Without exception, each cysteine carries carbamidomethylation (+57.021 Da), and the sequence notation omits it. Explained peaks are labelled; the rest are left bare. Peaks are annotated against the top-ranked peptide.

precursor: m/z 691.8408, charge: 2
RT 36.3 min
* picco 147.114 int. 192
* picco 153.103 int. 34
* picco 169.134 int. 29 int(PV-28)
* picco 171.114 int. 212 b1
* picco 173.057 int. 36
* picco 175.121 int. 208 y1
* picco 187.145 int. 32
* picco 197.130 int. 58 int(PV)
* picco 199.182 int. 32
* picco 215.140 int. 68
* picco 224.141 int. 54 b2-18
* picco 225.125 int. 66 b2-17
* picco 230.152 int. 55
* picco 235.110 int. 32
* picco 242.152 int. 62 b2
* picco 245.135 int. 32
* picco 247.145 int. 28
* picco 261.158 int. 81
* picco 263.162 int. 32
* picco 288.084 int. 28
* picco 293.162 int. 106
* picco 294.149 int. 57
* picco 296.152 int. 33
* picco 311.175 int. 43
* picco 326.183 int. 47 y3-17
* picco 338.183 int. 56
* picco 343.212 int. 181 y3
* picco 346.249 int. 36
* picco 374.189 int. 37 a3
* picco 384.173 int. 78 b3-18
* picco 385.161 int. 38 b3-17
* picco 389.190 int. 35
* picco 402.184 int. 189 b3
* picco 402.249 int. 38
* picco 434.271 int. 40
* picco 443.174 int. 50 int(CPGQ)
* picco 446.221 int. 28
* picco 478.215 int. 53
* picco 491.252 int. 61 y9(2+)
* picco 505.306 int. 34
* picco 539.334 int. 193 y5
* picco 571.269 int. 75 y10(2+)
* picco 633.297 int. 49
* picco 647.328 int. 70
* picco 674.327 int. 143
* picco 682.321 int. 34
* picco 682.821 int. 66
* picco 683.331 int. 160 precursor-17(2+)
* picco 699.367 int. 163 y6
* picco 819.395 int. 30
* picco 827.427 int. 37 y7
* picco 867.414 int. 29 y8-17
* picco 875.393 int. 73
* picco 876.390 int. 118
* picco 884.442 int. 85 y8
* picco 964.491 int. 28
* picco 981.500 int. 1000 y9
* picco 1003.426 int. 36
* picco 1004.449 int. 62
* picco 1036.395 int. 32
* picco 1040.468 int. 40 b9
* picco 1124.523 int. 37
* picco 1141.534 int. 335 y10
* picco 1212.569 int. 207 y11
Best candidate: (ac)-KACPGQCPVPAR
ID confidence: 0.90
Formula: C57H95N19O17S2; Precursor error: +5.5 ppm; Bonds covered: 9 of 11; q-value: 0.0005; Order not fixed by the main ion series: P8-V9, P10-A11

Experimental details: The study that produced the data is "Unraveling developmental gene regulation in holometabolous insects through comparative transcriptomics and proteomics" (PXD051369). In terms of species, the sample is from Bombyx mori. Experimental condition: material: whole animal; time: egg, freshly laid (white); stage: egg. Proteolytic enzyme: trypsin. MS2 spectra: HCD, acquired on Orbitrap Exploris 480.